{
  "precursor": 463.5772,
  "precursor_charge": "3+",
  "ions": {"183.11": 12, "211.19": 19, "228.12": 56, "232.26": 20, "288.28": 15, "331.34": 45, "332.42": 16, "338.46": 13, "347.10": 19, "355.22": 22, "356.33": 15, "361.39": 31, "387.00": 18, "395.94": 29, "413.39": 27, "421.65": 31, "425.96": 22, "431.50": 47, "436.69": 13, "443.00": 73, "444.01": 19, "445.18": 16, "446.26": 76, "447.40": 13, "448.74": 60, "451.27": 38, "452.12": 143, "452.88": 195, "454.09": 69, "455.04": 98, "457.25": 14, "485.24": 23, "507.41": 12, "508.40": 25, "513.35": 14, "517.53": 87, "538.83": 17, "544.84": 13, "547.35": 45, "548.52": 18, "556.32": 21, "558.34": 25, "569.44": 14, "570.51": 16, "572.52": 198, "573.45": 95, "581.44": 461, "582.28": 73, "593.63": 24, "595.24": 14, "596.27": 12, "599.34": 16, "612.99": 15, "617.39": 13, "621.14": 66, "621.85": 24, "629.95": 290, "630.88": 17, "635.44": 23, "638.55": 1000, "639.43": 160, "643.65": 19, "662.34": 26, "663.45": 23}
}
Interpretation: INQENKDWTIK
Assignment confidence: high, 99%
Not ruled out: none
Chemical formula: C61H97N17O20
Precursor mass error: +0.1 ppm
Observed mass: 1387.710 Da
Peak assignments:
361.39 y3
547.35 y4
662.34 y5
395.94 y6^2+
452.88 y7^2+
517.53 y8^2+
581.44 y9^2+
638.55 y10^2+
228.12 b2
485.24 b4
621.85 b10^2+
572.52 y9-H2O^2+
548.52 y4 isotope

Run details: The study covers Bathymodiolus thermophilus and Bathymodiolus azoricus. The sample: material: gill tissue. Enzymatic digestion was performed using trypsin. Expect fragment mass errors of up to 0.5 m/z.